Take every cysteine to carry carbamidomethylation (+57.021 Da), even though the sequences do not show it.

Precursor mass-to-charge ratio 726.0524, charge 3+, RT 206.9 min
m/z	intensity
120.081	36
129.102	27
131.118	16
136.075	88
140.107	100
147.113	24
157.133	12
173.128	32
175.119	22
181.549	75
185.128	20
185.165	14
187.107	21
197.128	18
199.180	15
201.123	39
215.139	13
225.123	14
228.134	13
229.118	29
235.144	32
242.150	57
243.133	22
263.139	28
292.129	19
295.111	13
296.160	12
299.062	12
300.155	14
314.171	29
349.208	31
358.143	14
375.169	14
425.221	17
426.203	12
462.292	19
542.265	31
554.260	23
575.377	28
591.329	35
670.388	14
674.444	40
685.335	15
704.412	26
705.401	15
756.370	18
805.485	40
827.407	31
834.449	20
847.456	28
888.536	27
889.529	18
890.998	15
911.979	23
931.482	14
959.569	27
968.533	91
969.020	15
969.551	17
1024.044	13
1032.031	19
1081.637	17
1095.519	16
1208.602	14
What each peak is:
- 129.102: y1-H2O
- 136.075: immonium Y
- 147.113: y1
- 235.144: a2
- 263.139: b2
- 349.208: y3
- 358.143: internal-PME
- 426.203: b3
- 462.292: y4
- 542.265: internal-PMEK[Propionyl]
- 554.260: b4
- 575.377: y5
- 674.444: y6
- 805.485: y7
- 1081.637: y9
- 1095.519: b8
- 1208.602: b9
Putative peptide: YVYQPMEK[Propionyl]LYMVLITTK
Conf.: 90%
Precursor error: -0.3 ppm; Backbone bonds with an ion: 11 of 16; Protein match: Coatomer subunit delta (ARCN1, P48444); Position in protein: 56-72; Order not shown by the fragments: Y1-V2, P5-K8

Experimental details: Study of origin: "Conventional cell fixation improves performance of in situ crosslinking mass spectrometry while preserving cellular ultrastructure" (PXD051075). Organisms in this study: Escherichia coli and Homo sapiens. Recorded for this sample: strain: A549; material: cells; treatment: 4% formaldehyde fixation; dose: 1 mM labeling reagent; time: 30 min labeling; medium: Ham's F-12K with 10% FBS. Protease: trypsin. How were the spectra acquired? On Orbitrap Eclipse, using HCD.